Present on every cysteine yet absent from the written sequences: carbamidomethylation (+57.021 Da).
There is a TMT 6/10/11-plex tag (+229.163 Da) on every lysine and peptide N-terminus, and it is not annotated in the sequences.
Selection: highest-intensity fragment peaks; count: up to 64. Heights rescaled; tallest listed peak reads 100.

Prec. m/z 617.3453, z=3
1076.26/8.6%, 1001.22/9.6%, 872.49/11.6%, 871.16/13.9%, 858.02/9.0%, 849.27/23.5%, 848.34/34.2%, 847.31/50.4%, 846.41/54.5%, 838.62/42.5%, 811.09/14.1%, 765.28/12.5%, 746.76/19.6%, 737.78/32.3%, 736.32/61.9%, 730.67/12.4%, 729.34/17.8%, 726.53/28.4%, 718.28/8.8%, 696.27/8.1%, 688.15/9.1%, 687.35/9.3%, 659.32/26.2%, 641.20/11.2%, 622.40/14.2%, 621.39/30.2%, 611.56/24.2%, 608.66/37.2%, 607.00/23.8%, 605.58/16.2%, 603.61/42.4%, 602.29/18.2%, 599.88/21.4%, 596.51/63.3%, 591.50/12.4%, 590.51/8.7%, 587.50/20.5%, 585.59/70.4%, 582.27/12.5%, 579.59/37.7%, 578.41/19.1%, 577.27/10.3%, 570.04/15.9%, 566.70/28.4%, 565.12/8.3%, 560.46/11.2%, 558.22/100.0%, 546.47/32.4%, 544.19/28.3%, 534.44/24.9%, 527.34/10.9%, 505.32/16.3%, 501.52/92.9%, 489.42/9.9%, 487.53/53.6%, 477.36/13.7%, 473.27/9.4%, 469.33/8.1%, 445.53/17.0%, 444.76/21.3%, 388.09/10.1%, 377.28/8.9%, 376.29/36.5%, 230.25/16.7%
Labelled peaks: [(376.29, "y1"), (477.36, "y2"), (534.44, "y3"), (621.39, "y4"), (736.32, "y5"), (746.76, "y11²⁺"), (444.76, "b5²⁺"), (501.52, "b6²⁺"), (558.22, "b7²⁺"), (687.35, "b10²⁺"), (737.78, "b11²⁺"), (659.32, "b9²⁺ or y10-H2O²⁺"), (611.56, "precursor-H2O³⁺"), (377.28, "y1 isotope"), (622.40, "y4 isotope")]
Top hit: ERVCNLIDSGTK
Confidence in the match: firm
Chemical formula: C72[13C]8H138N20[15N]2O25S; Calculated mass: 1849.0133 Da; Mass error: +0.4 ppm; Intensity explained: 33%; Species: Homo sapiens

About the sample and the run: The biological material was derived from Homo sapiens. Recorded for this sample: run type: fraction series; material: hiPSC-derived pancreatic endocrine cells and adult pancreatic islets (mixed in TMT pool); extract: basic pH reversed-phase peptide fraction. Protein digestion was performed with trypsin. MS2 spectra: CID, acquired on Orbitrap Fusion. Fragment tolerance: 0.5 m/z.